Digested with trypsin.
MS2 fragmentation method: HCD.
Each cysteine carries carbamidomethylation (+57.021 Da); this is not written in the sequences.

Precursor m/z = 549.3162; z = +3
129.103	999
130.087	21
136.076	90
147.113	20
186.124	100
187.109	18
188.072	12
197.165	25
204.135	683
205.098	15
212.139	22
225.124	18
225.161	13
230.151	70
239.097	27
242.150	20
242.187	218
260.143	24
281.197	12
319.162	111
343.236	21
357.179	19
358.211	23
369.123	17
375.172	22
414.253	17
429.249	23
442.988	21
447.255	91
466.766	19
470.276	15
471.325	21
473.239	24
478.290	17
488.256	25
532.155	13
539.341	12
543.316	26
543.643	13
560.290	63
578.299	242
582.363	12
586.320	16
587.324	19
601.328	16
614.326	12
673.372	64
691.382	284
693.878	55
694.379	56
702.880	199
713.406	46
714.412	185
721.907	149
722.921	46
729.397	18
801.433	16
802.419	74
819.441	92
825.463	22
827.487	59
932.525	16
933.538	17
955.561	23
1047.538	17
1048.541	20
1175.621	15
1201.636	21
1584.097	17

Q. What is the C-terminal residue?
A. K (lysine).

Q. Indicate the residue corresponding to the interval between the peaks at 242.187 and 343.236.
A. It works out to 101.049, which fits threonine (T) (residue mass 101.048).

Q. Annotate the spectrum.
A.
y1 +K 147.11
y2 +G 204.14
y3 +D 319.16
y4 +K 447.26
y5 +M 578.30
y6 +I 691.38
y7 +Q 819.44
y8 +I 932.53
y8 2+ 466.77
y10 +QD 1175.62
y12 2+ +TK 702.88
b2 +IK 242.19
b3 +T 343.24
b4 +K 471.33
b6 +QD 714.41
b7 2+ +I 414.25
b8 +Q 955.56
b12 2+ 721.91
y1-H2O 129.10
y1-NH3 130.09
y2-H2O 186.12
y2-NH3 187.11
y4-H2O 429.25
y5-H2O 560.29
y6-H2O 673.37
y7-H2O 801.43
y7-NH3 802.42
y12-H2O 2+ 693.88
b2-NH3 225.16
b5-NH3 582.36
p-H2O 3+ 543.32
p-NH3 3+ 543.64
int KT-H2O 212.14
int KT 230.15
int IQ 242.15
int MK 260.14
int QDI 357.18
int TKQ 358.21
int MKD 375.17
int TKQD 473.24
int IMKD 488.26
y12-H2O 2+ isotope 694.38

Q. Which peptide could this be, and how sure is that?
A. IKTKQDIQIMKDGK - 0.99